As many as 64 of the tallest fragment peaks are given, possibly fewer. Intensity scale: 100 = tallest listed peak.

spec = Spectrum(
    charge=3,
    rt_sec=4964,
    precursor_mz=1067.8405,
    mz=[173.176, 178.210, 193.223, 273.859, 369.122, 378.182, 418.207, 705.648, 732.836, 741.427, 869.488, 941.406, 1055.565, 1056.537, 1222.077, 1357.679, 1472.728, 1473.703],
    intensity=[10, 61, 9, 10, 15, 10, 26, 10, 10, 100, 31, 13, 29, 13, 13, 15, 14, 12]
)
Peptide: QPC[Carbamidomethyl]ASQSSLK[GG]DINWDSSQWQPLIQDR 60%
Peaks accounted for: 741.43: y(6); 869.49: y(7); 1055.57: y(8); 418.21: y(3); 369.12: b(3)-NH3; 1357.68: y(11); 1472.73: y(12); 941.41: b(9)-H2O

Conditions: organism=Homo sapiens. The sample: strain: HEK293T; material: cells; extract: K-ε-GG ubiquitin remnant peptide enrichment. The protease used was trypsin. Acquisition: HCD on Orbitrap Fusion Lumos.